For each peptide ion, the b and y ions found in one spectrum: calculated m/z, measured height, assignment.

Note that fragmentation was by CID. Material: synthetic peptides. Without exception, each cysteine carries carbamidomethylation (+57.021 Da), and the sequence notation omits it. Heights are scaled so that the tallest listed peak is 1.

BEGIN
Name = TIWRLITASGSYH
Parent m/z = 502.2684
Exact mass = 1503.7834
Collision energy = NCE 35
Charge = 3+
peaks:
156.08 -- 0.003 y_1
215.14 -- 0.133 b_2
275.62 -- 0.018 y_5 2+
311.14 -- 0.004 y_6 2+
319.14 -- 0.003 y_2
335.71 -- 0.031 b_5 2+
361.66 -- 0.052 y_7 2+
392.25 -- 0.143 b_6 2+
401.22 -- 0.006 b_3
406.17 -- 0.078 y_3
418.20 -- 0.034 y_8 2+
442.77 -- 0.174 b_7 2+
463.19 -- 0.251 y_4
474.74 -- 0.022 y_9 2+
478.29 -- 0.114 b_8 2+
521.81 -- 0.148 b_9 2+
550.23 -- 0.182 y_5
550.32 -- 0.182 b_10 2+
621.26 -- 0.143 y_6
645.83 -- 1.000 y_11 2+
670.40 -- 0.052 b_5
675.36 -- 0.006 b_12 2+
702.38 -- 0.007 y_12 2+
722.31 -- 0.228 y_7
783.49 -- 0.062 b_6
835.39 -- 0.007 y_8
884.54 -- 0.042 b_7
955.57 -- 0.016 b_8
END

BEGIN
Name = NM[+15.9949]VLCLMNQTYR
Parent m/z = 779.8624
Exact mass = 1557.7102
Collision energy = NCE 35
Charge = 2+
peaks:
262.09 -- 0.190 b_2
338.18 -- 0.151 y_2
361.15 -- 0.308 b_3
439.23 -- 0.276 y_3
463.23 -- 0.001 y_7 2+
474.24 -- 0.202 b_4
543.25 -- 0.032 y_8 2+
567.29 -- 0.191 y_4
599.79 -- 0.014 y_9 2+
634.27 -- 0.119 b_5
649.32 -- 0.034 y_10 2+
681.33 -- 0.656 y_5
722.84 -- 0.086 y_11 2+
747.35 -- 0.330 b_6
812.37 -- 0.544 y_6
878.39 -- 0.216 b_7
925.46 -- 0.406 y_7
992.44 -- 0.080 b_8
1085.49 -- 1.000 y_8
1120.49 -- 0.159 b_9
1198.57 -- 0.610 y_9
1221.54 -- 0.116 b_10
1297.64 -- 0.357 y_10
1384.61 -- 0.063 b_11
1444.67 -- 0.001 y_11
END

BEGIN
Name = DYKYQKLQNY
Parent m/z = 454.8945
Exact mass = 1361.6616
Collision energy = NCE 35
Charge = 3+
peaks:
182.08 -- 0.133 y_1
204.10 -- 0.001 b_3 2+
279.10 -- 0.083 b_2
285.63 -- 0.005 b_4 2+
296.12 -- 0.055 y_2
333.18 -- 0.007 y_5 2+
349.66 -- 0.018 b_5 2+
397.21 -- 0.030 y_6 2+
407.19 -- 0.032 b_3
413.71 -- 0.036 b_6 2+
424.18 -- 0.037 y_3
470.25 -- 0.034 b_7 2+
478.75 -- 0.024 y_7 2+
534.28 -- 0.150 b_8 2+
537.27 -- 0.026 y_4
542.79 -- 0.218 y_8 2+
570.26 -- 0.021 b_4
591.30 -- 1.000 b_9 2+
624.32 -- 0.059 y_9 2+
665.36 -- 0.039 y_5
698.31 -- 0.039 b_5
793.42 -- 0.003 y_6
826.41 -- 0.002 b_6
939.49 -- 0.003 b_7
956.48 -- 0.001 y_7
1067.55 -- 0.001 b_8
END

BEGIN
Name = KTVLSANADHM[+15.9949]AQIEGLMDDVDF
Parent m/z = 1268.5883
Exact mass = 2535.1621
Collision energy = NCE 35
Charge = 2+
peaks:
380.18 -- 0.003 y_3
442.30 -- 0.017 b_4
495.21 -- 0.011 y_4
529.33 -- 0.025 b_5
600.37 -- 0.029 b_6
610.24 -- 0.017 y_5
628.31 -- 0.005 b_12 2+
692.34 -- 0.018 b_13 2+
714.41 -- 0.038 b_7
741.28 -- 0.074 y_6
748.88 -- 0.019 b_14 2+
785.45 -- 0.046 b_8
813.40 -- 0.071 b_15 2+
818.85 -- 0.004 y_14 2+
841.91 -- 0.045 b_16 2+
854.36 -- 0.018 y_7
876.37 -- 0.022 y_15 2+
898.45 -- 0.219 b_17 2+
900.48 -- 0.224 b_9
911.38 -- 0.080 y_8
963.97 -- 0.162 b_18 2+
968.91 -- 0.011 y_17 2+
1004.42 -- 0.031 y_18 2+
1021.49 -- 0.259 b_19 2+
1037.54 -- 0.125 b_10
1040.42 -- 0.141 y_9
1079.00 -- 0.468 b_20 2+
1104.48 -- 0.015 y_20 2+
1128.54 -- 0.628 b_21 2+
1154.02 -- 0.333 y_21 2+
1184.57 -- 0.100 b_11
1186.05 -- 1.000 b_22 2+
1204.54 -- 0.077 y_22 2+
1255.61 -- 0.056 b_12
1281.57 -- 0.016 y_11
1352.60 -- 0.024 y_12
1383.67 -- 0.198 b_13
1496.75 -- 0.318 b_14
1499.64 -- 0.037 y_13
1625.80 -- 0.310 b_15
1636.70 -- 0.137 y_14
1682.82 -- 0.046 b_16
1751.73 -- 0.055 y_15
1795.90 -- 0.157 b_17
1822.76 -- 0.029 y_16
1926.94 -- 0.022 b_18
1936.81 -- 0.042 y_17
END

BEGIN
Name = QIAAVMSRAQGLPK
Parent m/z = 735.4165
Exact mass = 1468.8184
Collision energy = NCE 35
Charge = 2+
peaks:
242.15 -- 0.017 b_2
244.17 -- 0.287 y_2
313.19 -- 0.039 b_3
357.25 -- 0.026 y_3
384.22 -- 0.035 b_4
385.24 -- 0.021 y_7 2+
414.27 -- 0.089 y_4
429.24 -- 0.009 b_8 2+
483.29 -- 0.038 b_5
494.27 -- 0.020 y_9 2+
528.78 -- 0.032 b_10 2+
542.33 -- 0.049 y_5
557.30 -- 0.059 b_11 2+
579.33 -- 0.061 y_11 2+
613.37 -- 0.830 y_6
613.84 -- 0.830 b_12 2+
614.33 -- 0.202 b_6
614.85 -- 0.202 y_12 2+
662.36 -- 0.055 b_13 2+
671.39 -- 0.906 y_13 2+
701.37 -- 0.027 b_7
769.47 -- 0.054 y_7
856.50 -- 0.104 y_8
857.47 -- 0.089 b_8
928.50 -- 0.070 b_9
987.54 -- 0.234 y_9
1056.56 -- 0.206 b_10
1086.61 -- 0.147 y_10
1113.58 -- 0.054 b_11
1157.65 -- 0.077 y_11
1226.67 -- 1.000 b_12
1228.68 -- 0.192 y_12
1323.72 -- 0.022 b_13
1341.77 -- 0.032 y_13
END

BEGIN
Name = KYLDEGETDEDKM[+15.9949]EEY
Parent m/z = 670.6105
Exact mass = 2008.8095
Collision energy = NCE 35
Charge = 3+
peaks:
203.13 -- 0.001 b_3 2+
292.17 -- 0.004 b_2
311.12 -- 0.010 y_2
325.16 -- 0.002 b_5 2+
358.15 -- 0.003 y_5 2+
405.25 -- 0.007 b_3
415.67 -- 0.004 y_6 2+
418.20 -- 0.002 b_7 2+
440.17 -- 0.006 y_3
468.72 -- 0.009 b_8 2+
480.19 -- 0.003 y_7 2+
520.28 -- 0.014 b_4
526.23 -- 0.021 b_9 2+
537.70 -- 0.009 y_8 2+
587.20 -- 0.010 y_4
588.22 -- 0.033 y_9 2+
590.75 -- 0.033 b_10 2+
648.27 -- 0.056 b_11 2+
649.32 -- 0.064 b_5
652.75 -- 0.044 y_10 2+
681.26 -- 0.001 y_11 2+
706.34 -- 0.004 b_6
712.31 -- 0.016 b_12 2+
715.30 -- 0.011 y_5
745.78 -- 0.007 y_12 2+
785.83 -- 0.019 b_13 2+
803.29 -- 0.010 y_13 2+
830.32 -- 0.020 y_6
835.38 -- 0.018 b_7
850.35 -- 0.143 b_14 2+
914.88 -- 1.000 b_15 2+
936.43 -- 0.011 b_8
941.36 -- 0.019 y_15 2+
959.37 -- 0.008 y_7
1051.46 -- 0.007 b_9
1074.39 -- 0.003 y_8
1175.44 -- 0.001 y_9
1180.50 -- 0.003 b_10
1295.53 -- 0.001 b_11
1423.62 -- 0.001 b_12
END

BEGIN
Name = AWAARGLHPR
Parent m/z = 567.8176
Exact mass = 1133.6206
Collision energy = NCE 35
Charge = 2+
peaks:
175.12 -- 0.114 y_1
258.12 -- 0.157 b_2
272.17 -- 0.310 y_2
290.17 -- 0.024 y_5 2+
307.16 -- 0.004 b_6 2+
329.16 -- 0.094 b_3
363.71 -- 0.006 b_7 2+
368.22 -- 0.027 y_6 2+
400.20 -- 0.050 b_4
403.74 -- 0.063 y_7 2+
409.23 -- 0.183 y_3
432.24 -- 0.108 b_8 2+
439.26 -- 0.102 y_8 2+
480.76 -- 0.047 b_9 2+
522.31 -- 0.113 y_4
532.30 -- 0.073 y_9 2+
556.30 -- 0.208 b_5
579.34 -- 0.429 y_5
613.32 -- 0.025 b_6
726.40 -- 0.180 b_7
735.44 -- 0.039 y_6
806.47 -- 0.056 y_7
863.46 -- 1.000 b_8
877.51 -- 0.027 y_8
960.52 -- 0.151 b_9
END

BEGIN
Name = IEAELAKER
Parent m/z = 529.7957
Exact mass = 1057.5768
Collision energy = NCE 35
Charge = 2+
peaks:
175.12 -- 0.062 y_1
243.13 -- 0.276 b_2
252.15 -- 0.002 y_4 2+
304.16 -- 0.092 y_2
308.69 -- 0.055 y_5 2+
314.17 -- 0.105 b_3
373.21 -- 0.026 y_6 2+
378.22 -- 0.004 b_7 2+
408.73 -- 1.000 y_7 2+
432.26 -- 0.173 y_3
443.21 -- 0.106 b_4
473.25 -- 0.362 y_8 2+
503.29 -- 0.385 y_4
556.30 -- 0.029 b_5
616.38 -- 0.319 y_5
627.33 -- 0.039 b_6
745.42 -- 0.216 y_6
755.43 -- 0.015 b_7
816.46 -- 0.756 y_7
884.47 -- 0.079 b_8
945.50 -- 0.073 y_8
END

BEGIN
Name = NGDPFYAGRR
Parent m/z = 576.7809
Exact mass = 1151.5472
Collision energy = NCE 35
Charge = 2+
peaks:
172.07 -- 0.002 b_2
175.12 -- 0.006 y_1
287.10 -- 0.004 b_3
311.67 -- 0.003 y_5 2+
331.22 -- 0.001 y_2
384.15 -- 0.003 b_4
385.21 -- 0.007 y_6 2+
388.24 -- 0.025 y_3
433.74 -- 1.000 y_7 2+
459.28 -- 0.008 y_4
489.73 -- 0.010 b_9 2+
491.25 -- 0.024 y_8 2+
531.22 -- 0.028 b_5
622.34 -- 0.007 y_5
694.28 -- 0.007 b_6
765.32 -- 0.025 b_7
769.41 -- 0.006 y_6
822.34 -- 0.002 b_8
866.46 -- 0.003 y_7
978.44 -- 0.011 b_9
981.49 -- 0.002 y_8
1038.51 -- 0.001 y_9
END

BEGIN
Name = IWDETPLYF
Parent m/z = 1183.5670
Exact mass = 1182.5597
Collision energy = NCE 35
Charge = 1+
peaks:
329.15 -- 0.012 y_2
415.20 -- 0.011 b_3
442.23 -- 0.005 y_3
539.29 -- 0.649 y_4
544.24 -- 0.012 b_4
640.33 -- 0.072 y_5
645.29 -- 0.076 b_5
742.34 -- 0.051 b_6
769.38 -- 0.015 y_6
855.42 -- 0.171 b_7
884.40 -- 0.018 y_7
1018.49 -- 1.000 b_8
1070.48 -- 0.010 y_8
END

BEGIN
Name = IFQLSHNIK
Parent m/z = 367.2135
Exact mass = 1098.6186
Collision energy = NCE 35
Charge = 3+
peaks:
147.11 -- 0.007 y_1
256.15 -- 0.005 y_4 2+
260.20 -- 0.007 y_2
261.16 -- 0.173 b_2
299.67 -- 0.014 y_5 2+
356.21 -- 0.080 y_6 2+
374.24 -- 0.007 y_3
389.22 -- 0.025 b_3
420.24 -- 0.449 y_7 2+
420.72 -- 0.173 b_7 2+
477.26 -- 0.007 b_8 2+
493.77 -- 1.000 y_8 2+
502.30 -- 0.007 b_4
511.30 -- 0.021 y_4
589.33 -- 0.001 b_5
598.33 -- 0.033 y_5
711.41 -- 0.037 y_6
726.39 -- 0.001 b_6
840.44 -- 0.009 b_7
END

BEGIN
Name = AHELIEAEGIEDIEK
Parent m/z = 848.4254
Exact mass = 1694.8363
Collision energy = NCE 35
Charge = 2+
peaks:
276.16 -- 0.031 y_2
338.15 -- 0.263 b_3
389.24 -- 0.067 y_3
402.21 -- 0.005 y_7 2+
447.22 -- 0.002 b_8 2+
451.23 -- 0.275 b_4
466.73 -- 0.002 y_8 2+
504.27 -- 0.127 y_4
532.27 -- 0.012 b_10 2+
564.31 -- 0.485 b_5
623.31 -- 0.004 y_11 2+
633.31 -- 0.170 y_5
679.86 -- 0.004 y_12 2+
693.36 -- 0.437 b_6
710.85 -- 0.026 b_13 2+
744.38 -- 0.016 y_13 2+
746.39 -- 0.108 y_6
764.39 -- 0.318 b_7
775.37 -- 0.034 b_14 2+
803.41 -- 0.638 y_7
812.91 -- 0.139 y_14 2+
893.44 -- 0.466 b_8
932.46 -- 0.333 y_8
950.46 -- 0.101 b_9
1003.49 -- 0.548 y_9
1063.54 -- 0.182 b_10
1132.54 -- 1.000 y_10
1192.58 -- 0.127 b_11
1245.62 -- 0.467 y_11
1307.61 -- 0.109 b_12
1358.70 -- 0.326 y_12
1420.70 -- 0.117 b_13
1487.75 -- 0.335 y_13
1549.74 -- 0.090 b_14
END

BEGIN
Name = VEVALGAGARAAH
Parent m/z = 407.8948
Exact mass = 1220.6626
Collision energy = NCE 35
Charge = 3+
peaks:
156.08 -- 0.020 y_1
227.11 -- 0.003 y_2
229.12 -- 0.263 b_2
263.15 -- 0.001 y_5 2+
291.66 -- 0.008 y_6 2+
298.15 -- 0.002 y_3
327.18 -- 0.011 y_7 2+
328.19 -- 0.049 b_3
355.69 -- 0.131 y_8 2+
399.22 -- 0.024 b_4
412.23 -- 0.015 y_9 2+
447.75 -- 0.355 y_10 2+
454.25 -- 0.002 y_4
462.77 -- 0.003 b_10 2+
497.28 -- 1.000 y_11 2+
512.31 -- 0.018 b_5
525.29 -- 0.003 y_5
533.80 -- 0.003 b_12 2+
561.80 -- 0.110 y_12 2+
569.33 -- 0.003 b_6
582.31 -- 0.012 y_6
640.37 -- 0.002 b_7
653.35 -- 0.003 y_7
697.39 -- 0.001 b_8
710.37 -- 0.011 y_8
768.43 -- 0.001 b_9
823.45 -- 0.001 y_9
END